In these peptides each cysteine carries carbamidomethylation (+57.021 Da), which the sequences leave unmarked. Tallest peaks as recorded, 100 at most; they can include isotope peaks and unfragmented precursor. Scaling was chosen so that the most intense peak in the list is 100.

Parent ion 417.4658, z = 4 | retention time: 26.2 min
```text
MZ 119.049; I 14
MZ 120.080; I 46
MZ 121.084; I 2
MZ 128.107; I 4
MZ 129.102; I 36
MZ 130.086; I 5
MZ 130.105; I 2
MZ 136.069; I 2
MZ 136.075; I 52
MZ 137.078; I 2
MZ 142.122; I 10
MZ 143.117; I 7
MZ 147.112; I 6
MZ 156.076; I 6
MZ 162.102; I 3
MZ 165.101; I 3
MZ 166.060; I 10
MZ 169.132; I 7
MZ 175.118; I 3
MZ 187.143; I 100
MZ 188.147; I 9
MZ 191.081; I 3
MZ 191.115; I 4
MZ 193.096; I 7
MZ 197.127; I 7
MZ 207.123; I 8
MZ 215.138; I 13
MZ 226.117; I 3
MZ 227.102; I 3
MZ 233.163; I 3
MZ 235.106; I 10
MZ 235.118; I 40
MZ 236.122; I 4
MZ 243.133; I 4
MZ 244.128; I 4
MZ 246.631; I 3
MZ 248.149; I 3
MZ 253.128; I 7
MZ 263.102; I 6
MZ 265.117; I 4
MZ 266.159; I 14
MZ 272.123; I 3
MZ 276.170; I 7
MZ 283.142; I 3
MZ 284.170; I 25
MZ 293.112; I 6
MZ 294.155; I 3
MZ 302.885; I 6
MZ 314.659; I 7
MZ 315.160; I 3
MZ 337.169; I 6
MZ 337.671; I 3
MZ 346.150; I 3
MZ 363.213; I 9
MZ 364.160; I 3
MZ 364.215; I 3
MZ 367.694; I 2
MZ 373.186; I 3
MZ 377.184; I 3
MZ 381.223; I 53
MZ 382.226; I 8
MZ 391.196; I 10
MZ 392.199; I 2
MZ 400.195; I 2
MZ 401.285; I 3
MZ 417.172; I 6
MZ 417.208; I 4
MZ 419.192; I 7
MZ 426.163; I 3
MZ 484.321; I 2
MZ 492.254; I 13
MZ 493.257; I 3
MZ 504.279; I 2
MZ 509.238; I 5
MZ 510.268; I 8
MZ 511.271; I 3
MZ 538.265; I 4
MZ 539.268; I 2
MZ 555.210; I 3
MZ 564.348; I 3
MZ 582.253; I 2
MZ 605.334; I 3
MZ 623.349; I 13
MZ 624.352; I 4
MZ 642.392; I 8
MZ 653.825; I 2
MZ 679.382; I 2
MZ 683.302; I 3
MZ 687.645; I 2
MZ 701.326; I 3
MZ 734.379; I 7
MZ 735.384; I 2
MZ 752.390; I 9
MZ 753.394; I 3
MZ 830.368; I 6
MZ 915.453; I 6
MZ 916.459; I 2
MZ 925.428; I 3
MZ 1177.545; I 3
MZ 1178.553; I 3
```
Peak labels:
147.112  y1
284.170  y2
381.223  y3
191.115  y3 2+
510.268  y4
623.349  y5
1177.545  y9
215.138  b2
752.390  b6
915.453  b7
129.102  y1-H2O
130.086  y1-NH3
266.159  y2-H2O
363.213  y3-H2O
492.254  y4-H2O
246.631  y4-H2O 2+
197.127  b2-H2O
734.379  b6-H2O
367.694  b6-H2O 2+
187.143  a2
207.123  int(PH-CO)
227.102  int(EP)
235.106  int(DF-CO)
235.118  int(PH)
243.133  int(EL)
244.128  int(KD)
263.102  int(DF)
265.117  int(YE-CO)
276.170  int(FK)
293.112  int(YE)
346.150  int(EPH-H2O)
364.160  int(EPH)
391.196  int(FKD)
426.163  int(DFY)
504.279  int(IFKD)
538.265  int(FKDF)
555.210  int(DFYE)
120.080  F immonium
136.075  Y immonium
121.084  F immonium 13C
130.105  y1-H2O 13C
137.078  Y immonium 13C
188.147  a2 13C
236.122  int(PH) 13C
364.215  y3-H2O 13C
382.226  y3 13C
392.199  int(FKD) 13C
493.257  y4-H2O 13C
511.271  y4 13C
539.268  int(FKDF) 13C
624.352  y5 13C
735.384  b6-H2O 13C
753.394  b6 13C
916.459  b7 13C
1178.553  y9 13C
Rank 1: TIFKDFYELEPHK
Assignment confidence: 0.99
Not ruled out: none
Modified residues: none
Formula: C80H115N17O22
Calculated mass: 1665.8403 Da
Precursor mass error: -3.7 ppm
Explained intensity: 75%
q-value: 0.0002
Order taken from the database: T1-I2, F3-K4, D5-F6

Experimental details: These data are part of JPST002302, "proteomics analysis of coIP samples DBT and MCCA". The sample was taken from Mus musculus. Proteolysis: trypsin. Acquisition details: instrument Q Exactive, fragmentation HCD.